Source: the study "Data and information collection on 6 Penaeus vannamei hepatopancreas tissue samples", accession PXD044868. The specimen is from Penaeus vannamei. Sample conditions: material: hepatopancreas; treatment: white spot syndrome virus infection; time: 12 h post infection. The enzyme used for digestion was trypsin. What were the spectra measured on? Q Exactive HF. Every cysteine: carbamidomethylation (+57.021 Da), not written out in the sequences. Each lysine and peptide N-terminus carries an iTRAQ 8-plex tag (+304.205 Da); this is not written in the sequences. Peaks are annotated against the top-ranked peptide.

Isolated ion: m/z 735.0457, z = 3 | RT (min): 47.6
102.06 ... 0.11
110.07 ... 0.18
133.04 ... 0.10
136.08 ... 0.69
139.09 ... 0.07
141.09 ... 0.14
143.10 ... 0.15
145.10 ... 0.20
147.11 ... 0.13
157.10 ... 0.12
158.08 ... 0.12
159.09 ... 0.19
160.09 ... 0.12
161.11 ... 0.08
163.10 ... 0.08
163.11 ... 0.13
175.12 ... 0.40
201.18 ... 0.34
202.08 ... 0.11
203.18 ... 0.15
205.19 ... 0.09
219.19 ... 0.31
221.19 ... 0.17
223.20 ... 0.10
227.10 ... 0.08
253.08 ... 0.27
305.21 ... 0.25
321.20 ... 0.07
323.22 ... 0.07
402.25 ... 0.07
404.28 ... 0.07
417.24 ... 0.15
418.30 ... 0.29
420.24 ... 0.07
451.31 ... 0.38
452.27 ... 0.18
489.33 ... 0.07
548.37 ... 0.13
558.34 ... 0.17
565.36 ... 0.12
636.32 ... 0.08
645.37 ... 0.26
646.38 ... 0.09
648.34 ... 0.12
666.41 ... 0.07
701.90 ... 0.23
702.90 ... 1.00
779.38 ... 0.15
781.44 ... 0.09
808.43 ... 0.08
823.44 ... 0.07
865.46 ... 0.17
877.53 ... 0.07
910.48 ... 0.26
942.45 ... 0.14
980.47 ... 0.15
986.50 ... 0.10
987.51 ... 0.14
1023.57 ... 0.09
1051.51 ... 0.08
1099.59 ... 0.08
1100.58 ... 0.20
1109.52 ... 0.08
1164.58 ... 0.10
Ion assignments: y1 +R at 175.12, y3 +QV at 402.25, y5 +GV at 558.34, y6 +S at 645.37, y7 +Y at 808.43, y8 +G at 865.46, y9 +D at 980.47, y10 +E at 1109.52, b2 +FL at 565.36, b3 +T at 666.41, b4 +N[+0.9840] at 781.44, b5 +E at 910.48, b6 +L at 1023.57, imm. E at 102.06, imm. Y at 136.08
Candidates:
1) FLTN[+0.9840]ELAEDGYSGVQVR (99%)
Modifications: deamidation on N4
Chemical formula: C90[13C]7H151N24[15N]O33
Monoisotopic mass: 2202.1111 Da
Precursor mass error: +1.9 ppm
Explained intensity: 27%
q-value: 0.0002
Protein match: 40S ribosomal protein S3 (C7M84_019115, A0A423SFL3)
Neutral mass: 2202.115 Da
Residues whose order the peaks leave open: F1-L2, G13-V14, Q15-V16